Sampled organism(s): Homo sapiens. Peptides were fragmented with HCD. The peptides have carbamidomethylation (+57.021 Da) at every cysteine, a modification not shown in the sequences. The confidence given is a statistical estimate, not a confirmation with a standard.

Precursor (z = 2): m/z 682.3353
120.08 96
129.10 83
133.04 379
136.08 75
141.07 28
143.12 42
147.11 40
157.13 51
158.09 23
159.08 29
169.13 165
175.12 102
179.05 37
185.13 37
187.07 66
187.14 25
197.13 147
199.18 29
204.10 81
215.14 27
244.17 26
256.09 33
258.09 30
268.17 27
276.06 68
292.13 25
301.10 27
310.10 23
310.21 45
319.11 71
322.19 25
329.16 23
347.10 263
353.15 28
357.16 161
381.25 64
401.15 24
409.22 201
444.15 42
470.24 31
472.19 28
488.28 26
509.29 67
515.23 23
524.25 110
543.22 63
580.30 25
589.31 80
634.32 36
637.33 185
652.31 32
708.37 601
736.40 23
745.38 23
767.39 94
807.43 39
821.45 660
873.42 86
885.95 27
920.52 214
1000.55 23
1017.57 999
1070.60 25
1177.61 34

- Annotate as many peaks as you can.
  {"immonium F": 120.08, "immonium C(cam)": 133.04, "internal-IA-CO": 157.13, "y1-NH3": 158.09, "a2": 159.08, "internal-PV-CO": 169.13, "y1": 175.12, "internal-IA": 185.13, "b2": 187.07, "internal-PV": 197.13, "internal-CP": 258.09, "internal-DC": 276.06, "internal-PVI": 310.21, "a3": 319.11, "y2": 322.19, "b3": 347.10, "internal-CPV": 357.16, "internal-PVIA": 381.25, "y3": 409.22, "b4": 444.15, "internal-CPVI": 470.24, "internal-DCPV": 472.19, "y9(2+)": 509.29, "a5": 515.23, "y4": 524.25, "b5": 543.22, "y10-H2O(2+)": 580.30, "y10(2+)": 589.31, "y5": 637.33, "y6": 708.37, "y7": 821.45, "y8": 920.52, "y9-NH3": 1000.55, "y9": 1017.57, "y10": 1177.61}

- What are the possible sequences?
  1) ADCPVIAIDSFR (99%)